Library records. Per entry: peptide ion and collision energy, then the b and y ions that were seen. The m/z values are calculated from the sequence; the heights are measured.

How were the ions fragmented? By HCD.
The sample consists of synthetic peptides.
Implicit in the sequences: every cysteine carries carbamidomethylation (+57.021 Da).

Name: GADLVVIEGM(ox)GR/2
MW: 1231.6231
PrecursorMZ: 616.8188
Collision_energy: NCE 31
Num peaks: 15
129.066 23 b2
175.119 99 y1
232.140 4 y2
244.093 85 b3
357.177 54 b4
436.197 92 y4
456.245 100 b5
555.314 2 b6
565.240 39 y5
678.324 75 y6
777.392 60 y7
876.461 25 y8
1001.497 3 b10
1058.519 3 b11
1104.572 1 y10

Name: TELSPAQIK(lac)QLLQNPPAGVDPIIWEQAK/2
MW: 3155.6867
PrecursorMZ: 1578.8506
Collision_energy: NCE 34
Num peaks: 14
218.150 10 y2
231.098 9 b2
346.208 16 y3
431.214 18 b4
475.251 34 y4
661.330 76 y5
727.362 21 b7
774.414 36 y6
840.446 26 b8
984.551 100 y8
1099.578 20 y9
1255.668 11 y11
1423.758 17 y13
1520.811 65 y14

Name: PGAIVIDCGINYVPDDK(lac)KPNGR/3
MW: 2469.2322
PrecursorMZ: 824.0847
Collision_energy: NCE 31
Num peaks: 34
155.081 22 b2
175.119 11 y1
226.119 50 b3
232.140 1 y2
339.203 44 b4
346.183 3 y3
386.227 5 y6^2
438.271 38 b5
443.236 40 y4
443.741 3 y7^2
549.781 40 y9^2
551.355 15 b6
571.331 6 y5
599.315 7 y10^2
666.382 7 b7
680.846 2 y11^2
737.868 3 y12^2
771.447 16 y6
794.410 2 y13^2
822.921 2 y14^2
883.434 3 b9
886.474 7 y7
1001.501 4 y8
1016.991 1 y17^2
1063.035 1 b19^2
1098.554 100 y9
1110.561 1 b11
1123.068 1 y19^2
1197.622 9 y10
1273.625 1 b12
1360.686 3 y11
1474.729 6 y12
1587.812 1 y13
1644.834 1 y14

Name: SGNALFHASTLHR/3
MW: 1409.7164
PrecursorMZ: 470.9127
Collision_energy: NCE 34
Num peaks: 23
145.061 26 b2
156.593 1 y2^2
175.119 38 y1
213.135 2 y3^2
259.104 14 b3
263.658 1 y4^2
307.174 1 y5^2
312.178 14 y2
330.141 5 b4
342.693 2 y6^2
411.222 56 y7^2
425.262 7 y3
484.757 25 y8^2
526.310 10 y4
541.299 9 y9^2
576.817 11 y10^2
613.342 53 y5
633.839 5 y11^2
662.349 8 y12^2
684.379 100 y6
821.438 52 y7
968.506 33 y8
1081.590 5 y9

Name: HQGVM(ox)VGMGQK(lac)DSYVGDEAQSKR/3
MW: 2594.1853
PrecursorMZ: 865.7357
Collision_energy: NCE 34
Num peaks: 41
175.119 15 y1
266.125 16 b2
285.129 2 b5^2
303.214 4 y2
323.146 3 b3
359.696 4 y6^2
363.174 5 b7^2
390.246 9 y3
417.209 2 y7^2
422.215 15 b4
445.720 9 y8^2
495.254 7 y9^2
518.305 9 y4
521.234 2 b10^2
569.250 14 b5
576.786 4 y10^2
589.342 16 y5
620.302 6 y11^2
621.292 12 b11^2
668.318 20 b6
718.384 25 y6
722.321 4 b13^2
725.340 13 b7
777.873 4 y13^2
833.411 15 y7
856.380 20 b8
870.413 3 y15^2
890.433 100 y8
913.402 8 b9
964.444 5 y17^2
989.501 57 y9
1041.460 24 b10
1152.564 20 y10
1165.541 3 y21^2
1239.596 26 y11
1241.577 10 b11
1354.623 28 y12
1356.604 7 b12
1443.635 7 b13
1554.739 8 y13
1739.819 3 y15

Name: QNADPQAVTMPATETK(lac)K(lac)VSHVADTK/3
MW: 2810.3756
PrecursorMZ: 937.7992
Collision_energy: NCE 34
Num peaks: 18
147.113 77 y1
243.109 46 b2
248.160 93 y2
314.146 20 b3
363.187 32 y3
429.173 49 b4
434.225 39 y4
533.293 30 y5
670.352 45 y6
757.384 100 y7
824.390 23 b8
856.452 53 y8
878.460 86 y15^2
1056.568 51 y9
1192.112 27 y21^2
1357.732 48 y11
1486.775 31 y12
1755.912 99 y15

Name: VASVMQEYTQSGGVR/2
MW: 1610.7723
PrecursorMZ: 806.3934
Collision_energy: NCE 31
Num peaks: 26
171.113 55 b2
175.119 25 y1
258.145 71 b3
274.187 6 y2
331.209 8 y3
352.688 1 y7^2
357.213 17 b4
388.230 17 y4
475.262 40 y5
488.254 12 b5
603.321 26 y6
616.312 1 b6
628.290 9 y11^2
704.369 64 y7
721.341 11 y13^2
756.859 3 y14^2
867.432 76 y8
908.418 1 b8
996.474 90 y9
1124.533 100 y10
1255.574 70 y11
1281.578 1 b12
1338.599 1 b13
1354.642 4 y12
1441.674 11 y13
1512.711 5 y14

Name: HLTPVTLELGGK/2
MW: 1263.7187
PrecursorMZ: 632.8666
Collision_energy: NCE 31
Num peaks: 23
147.113 19 y1
204.134 6 y2
251.150 100 b2
261.156 18 y3
325.187 1 b6^2
352.198 19 b3
374.240 12 y4
449.251 1 b4
457.271 4 y9^2
503.282 12 y5
507.795 2 y10^2
548.319 3 b5
649.367 2 b6
717.414 7 y7
762.451 1 b7
816.483 4 y8
891.493 3 b8
913.535 30 y9
1004.578 2 b9
1014.583 39 y10
1061.599 2 b10
1118.620 1 b11
1127.667 15 y11

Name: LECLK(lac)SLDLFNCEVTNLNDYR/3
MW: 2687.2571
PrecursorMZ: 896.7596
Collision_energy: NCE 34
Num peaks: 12
175.119 24 y1
243.134 13 b2
338.182 92 y2
453.209 9 y3
458.744 2 b7^2
516.249 2 b4
567.252 26 y4
680.336 24 y5
794.379 36 y6
895.427 100 y7
994.495 51 y8
1123.538 33 y9

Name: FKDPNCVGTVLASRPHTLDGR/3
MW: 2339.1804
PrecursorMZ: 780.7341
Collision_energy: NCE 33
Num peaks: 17
175.119 5 y1
232.140 33 y2
276.171 13 b2
391.198 24 b3
555.294 2 y10^2
611.836 2 y11^2
661.370 4 y12^2
711.894 3 y13^2
740.405 27 y14^2
789.939 11 y15^2
795.411 5 y7
869.954 16 y16^2
926.976 11 y17^2
975.502 100 y18^2
1033.016 34 y19^2
1055.031 3 b19^2
1302.651 3 b12

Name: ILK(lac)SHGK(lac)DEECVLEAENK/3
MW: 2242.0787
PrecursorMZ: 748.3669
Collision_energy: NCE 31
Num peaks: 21
147.113 13 y1
227.175 23 b2
231.121 9 y4^2
261.156 64 y2
390.198 14 y3
427.292 10 b3
454.764 5 b7^2
461.235 47 y4
512.277 14 b8^2
576.798 16 b9^2
590.278 96 y5
641.320 73 b10^2
703.362 100 y6
770.869 5 b12^2
802.430 71 y7
908.520 13 b7
991.972 18 b16^2
1023.547 12 b8
1152.589 23 b9
1281.632 50 b10
1335.573 3 y11

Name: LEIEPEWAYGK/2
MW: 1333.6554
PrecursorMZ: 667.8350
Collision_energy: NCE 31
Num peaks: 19
147.113 3 y1
204.134 9 y2
243.134 100 b2
356.218 11 b3
367.198 14 y3
377.182 1 y6^2
425.708 21 y7^2
438.235 13 y4
490.230 1 y8^2
546.772 1 y9^2
582.313 1 b5
624.314 12 y5
711.356 1 b6
753.357 4 y6
850.409 58 y7
979.452 14 y8
1092.536 21 y9
1188.557 1 b10
1221.579 6 y10